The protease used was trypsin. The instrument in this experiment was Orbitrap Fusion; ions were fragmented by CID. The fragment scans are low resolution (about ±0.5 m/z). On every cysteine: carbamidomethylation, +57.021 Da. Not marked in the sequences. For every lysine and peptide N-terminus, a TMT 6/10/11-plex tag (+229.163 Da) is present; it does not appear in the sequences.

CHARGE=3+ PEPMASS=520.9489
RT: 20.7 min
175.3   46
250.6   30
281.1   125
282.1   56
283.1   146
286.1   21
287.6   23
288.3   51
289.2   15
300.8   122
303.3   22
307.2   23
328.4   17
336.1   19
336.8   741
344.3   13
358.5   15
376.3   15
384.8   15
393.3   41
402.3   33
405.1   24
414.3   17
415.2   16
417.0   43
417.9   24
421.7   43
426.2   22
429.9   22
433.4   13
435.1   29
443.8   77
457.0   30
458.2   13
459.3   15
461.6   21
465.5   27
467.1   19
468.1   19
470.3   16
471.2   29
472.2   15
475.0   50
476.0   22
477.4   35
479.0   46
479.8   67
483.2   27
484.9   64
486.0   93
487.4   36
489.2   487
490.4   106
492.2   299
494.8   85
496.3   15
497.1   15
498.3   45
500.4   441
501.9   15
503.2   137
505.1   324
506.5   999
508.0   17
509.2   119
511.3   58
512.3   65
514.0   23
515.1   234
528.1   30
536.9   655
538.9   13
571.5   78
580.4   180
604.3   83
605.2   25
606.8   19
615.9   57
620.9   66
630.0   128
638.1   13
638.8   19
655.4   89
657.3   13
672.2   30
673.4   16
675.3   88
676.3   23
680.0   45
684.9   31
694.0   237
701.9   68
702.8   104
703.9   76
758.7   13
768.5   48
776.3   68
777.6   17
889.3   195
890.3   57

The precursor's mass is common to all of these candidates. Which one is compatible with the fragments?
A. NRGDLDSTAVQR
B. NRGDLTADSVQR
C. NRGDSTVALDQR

Result: B, NRGDLTADSVQR.

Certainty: 99%
Peak labels: 336.8 (b4++), 536.9 (b8++), 489.2 (y4), 500.4 (b2), 694.0 (b11++), 515.1 (p-H2O+++), 889.3 (y8), 580.4 (b9++), 503.2 (y9++), 630.0 (b10++), 490.4 (y4 isotope), 675.3 (y6), 604.3 (y5), 443.8 (b6++), 776.3 (y7), 890.3 (y8 isotope), 672.2 (b4), 471.2 (y4-H2O), 483.2 (b2-NH3), 605.2 (y5 isotope), 676.3 (y6 isotope), 286.1 (y2-NH3)